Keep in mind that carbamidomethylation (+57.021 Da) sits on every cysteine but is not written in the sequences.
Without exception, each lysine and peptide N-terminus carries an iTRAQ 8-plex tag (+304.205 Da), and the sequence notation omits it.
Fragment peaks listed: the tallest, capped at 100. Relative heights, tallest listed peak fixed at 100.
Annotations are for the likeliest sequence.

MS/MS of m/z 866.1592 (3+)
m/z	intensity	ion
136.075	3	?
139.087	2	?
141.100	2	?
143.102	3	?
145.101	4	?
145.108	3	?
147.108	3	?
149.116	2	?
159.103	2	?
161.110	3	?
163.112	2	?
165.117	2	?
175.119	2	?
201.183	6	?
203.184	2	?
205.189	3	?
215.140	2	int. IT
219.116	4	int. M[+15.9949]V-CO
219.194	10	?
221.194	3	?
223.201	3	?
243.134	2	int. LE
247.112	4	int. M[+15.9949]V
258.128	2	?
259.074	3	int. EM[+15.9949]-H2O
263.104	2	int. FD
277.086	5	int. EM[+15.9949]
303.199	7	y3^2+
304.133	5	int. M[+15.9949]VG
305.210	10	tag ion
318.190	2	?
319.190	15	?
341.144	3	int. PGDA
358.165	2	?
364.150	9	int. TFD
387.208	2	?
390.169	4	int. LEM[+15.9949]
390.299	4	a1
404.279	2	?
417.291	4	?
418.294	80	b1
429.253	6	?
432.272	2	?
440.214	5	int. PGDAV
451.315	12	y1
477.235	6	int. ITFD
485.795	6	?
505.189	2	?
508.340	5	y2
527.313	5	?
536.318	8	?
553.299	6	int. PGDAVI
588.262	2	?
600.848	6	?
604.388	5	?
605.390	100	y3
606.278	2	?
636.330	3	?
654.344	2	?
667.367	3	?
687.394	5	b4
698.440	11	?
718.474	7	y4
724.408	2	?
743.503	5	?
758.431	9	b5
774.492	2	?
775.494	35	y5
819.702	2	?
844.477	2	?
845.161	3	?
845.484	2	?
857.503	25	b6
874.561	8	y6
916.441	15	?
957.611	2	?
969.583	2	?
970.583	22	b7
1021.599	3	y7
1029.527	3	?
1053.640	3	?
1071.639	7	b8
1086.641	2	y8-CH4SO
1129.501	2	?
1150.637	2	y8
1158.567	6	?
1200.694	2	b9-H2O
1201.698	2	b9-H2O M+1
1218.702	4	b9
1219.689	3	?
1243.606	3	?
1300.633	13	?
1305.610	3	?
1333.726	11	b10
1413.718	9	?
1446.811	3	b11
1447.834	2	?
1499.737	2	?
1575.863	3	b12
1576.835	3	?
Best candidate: IPGDAVITFDLEM[+15.9949]VGLPGK
Match probability: 99%
Modifications: oxidation on M13 | Formula: C104[13C]14H194N26[15N]2O34S | Precursor error: +4.4 ppm | Bonds covered: 16 of 18 | From protein: Uncharacterized protein (PTTT1_LOCUS12302, A0A8J9X0N3) | Protein's organism: Phaeodactylum tricornutum | Residues whose order the peaks leave open: P2-D4

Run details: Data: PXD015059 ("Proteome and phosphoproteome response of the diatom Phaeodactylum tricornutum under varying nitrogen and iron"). Material from Phaeodactylum tricornutum was analysed. Recorded for this sample: material: cells. For digestion, trypsin was used. MS instrument: LTQ Orbitrap Velos.